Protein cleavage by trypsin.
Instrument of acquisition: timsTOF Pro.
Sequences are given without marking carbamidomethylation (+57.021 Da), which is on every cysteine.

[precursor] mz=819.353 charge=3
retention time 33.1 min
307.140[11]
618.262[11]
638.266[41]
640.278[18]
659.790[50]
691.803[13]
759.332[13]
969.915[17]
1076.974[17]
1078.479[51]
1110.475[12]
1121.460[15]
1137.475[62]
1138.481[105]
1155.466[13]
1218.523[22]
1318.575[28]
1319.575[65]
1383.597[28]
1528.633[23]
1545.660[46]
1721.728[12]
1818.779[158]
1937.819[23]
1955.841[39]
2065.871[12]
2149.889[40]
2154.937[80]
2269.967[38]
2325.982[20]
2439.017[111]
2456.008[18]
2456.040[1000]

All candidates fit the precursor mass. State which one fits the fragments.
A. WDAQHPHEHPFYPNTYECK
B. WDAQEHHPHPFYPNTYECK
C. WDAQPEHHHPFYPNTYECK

The peptide is WDAQHPHEHPFYPNTYECK (A). b and y ions matched: 15 for A, 12 for B and 12 for C.

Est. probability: 0.99
Ions assigned: [(307.140, "y2 +CK"), (1318.575, "y10"), (659.790, "y10^2"), (1721.728, "y13 +HEH"), (1818.779, "y14 +P"), (1955.841, "y15 +H"), (2154.937, "y17 +AQ"), (2269.967, "y18 +D"), (638.266, "b5"), (1138.481, "b9"), (618.262, "b10^2 +P"), (691.803, "b11^2 +F"), (1545.660, "b12 +Y"), (2149.889, "b17"), (1155.466, "b18^2 +C"), (1937.819, "y15-H2O"), (969.915, "y15-NH3^2"), (2065.871, "y16-H2O"), (1121.460, "b9-NH3"), (1528.633, "b12-NH3"), (1110.475, "a9"), (2456.040, "parent")]